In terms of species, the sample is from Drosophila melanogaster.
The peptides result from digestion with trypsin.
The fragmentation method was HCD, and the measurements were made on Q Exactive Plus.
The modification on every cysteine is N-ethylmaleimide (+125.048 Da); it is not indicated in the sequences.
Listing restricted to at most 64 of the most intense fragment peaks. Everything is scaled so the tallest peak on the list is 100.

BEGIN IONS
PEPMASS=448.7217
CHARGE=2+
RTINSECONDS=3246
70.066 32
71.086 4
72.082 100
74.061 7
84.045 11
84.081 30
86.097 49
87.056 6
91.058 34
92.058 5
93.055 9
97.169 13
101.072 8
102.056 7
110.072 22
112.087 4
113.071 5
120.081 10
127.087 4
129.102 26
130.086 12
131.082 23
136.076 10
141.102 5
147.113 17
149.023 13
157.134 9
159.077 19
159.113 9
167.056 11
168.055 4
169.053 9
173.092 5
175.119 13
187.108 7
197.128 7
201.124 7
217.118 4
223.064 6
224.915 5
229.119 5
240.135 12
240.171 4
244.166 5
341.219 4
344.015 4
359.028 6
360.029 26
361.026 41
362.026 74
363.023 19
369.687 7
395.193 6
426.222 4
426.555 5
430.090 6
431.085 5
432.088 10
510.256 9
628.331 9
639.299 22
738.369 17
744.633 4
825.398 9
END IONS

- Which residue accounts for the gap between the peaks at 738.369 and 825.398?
  Difference 87.029, in line with serine (S) (residue mass 87.032).

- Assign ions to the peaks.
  {"y1 +K": 147.11, "y4 +ESF": 510.26, "y5 +E": 639.30, "y6 +V": 738.37, "y6(2+)": 369.69, "y7 +S": 825.40, "b2 +AS": 159.08, "y1-H2O": 129.10, "y1-NH3": 130.09, "b3-H2O": 240.14, "a2": 131.08, "imm. V": 72.08, "imm. E-H2O": 84.05, "imm. K-NH3": 84.08, "imm. E": 102.06, "imm. F": 120.08}

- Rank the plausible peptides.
  ASVEESFK
Chance of being right: 0.99

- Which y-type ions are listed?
  y1, y4, y5, y6 and y7.

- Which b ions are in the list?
  b2.

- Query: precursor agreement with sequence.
  Computed m/z 448.7216, giving +0.2 ppm error.